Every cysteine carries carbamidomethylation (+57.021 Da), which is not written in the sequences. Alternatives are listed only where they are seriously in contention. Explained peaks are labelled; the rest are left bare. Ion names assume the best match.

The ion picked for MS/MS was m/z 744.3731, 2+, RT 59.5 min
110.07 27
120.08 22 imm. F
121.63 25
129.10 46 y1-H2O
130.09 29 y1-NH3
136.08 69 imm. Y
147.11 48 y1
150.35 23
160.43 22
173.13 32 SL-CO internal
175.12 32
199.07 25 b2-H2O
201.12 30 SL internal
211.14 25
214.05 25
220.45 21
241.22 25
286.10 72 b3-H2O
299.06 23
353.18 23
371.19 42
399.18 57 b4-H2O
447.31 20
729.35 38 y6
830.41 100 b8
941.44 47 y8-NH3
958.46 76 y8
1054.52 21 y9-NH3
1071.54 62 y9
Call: ESSLLQTANSFYK
Assignment confidence: fairly high
Lower-ranked matches: -
PTMs: none | Calculated monoisotopic mass: 1486.7304 Da | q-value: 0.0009 | Protein: Protein transport protein SEC24 (ASPBRDRAFT_496933, A0A1L9UNV7) | Residues: 481-493 | Residues the ladder does not order: E1-L4, Q6-T7, N9-Y12

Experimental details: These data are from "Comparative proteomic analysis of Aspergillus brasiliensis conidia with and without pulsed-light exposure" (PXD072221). Taxon: Aspergillus brasiliensis CBS 101740. Recorded for this sample: strain: CBS 101740; material: conidia; treatment: untreated control; dose: 0 J/cm2. Enzymatic digestion was performed using trypsin. The experiment used Q Exactive HF as its mass spectrometer.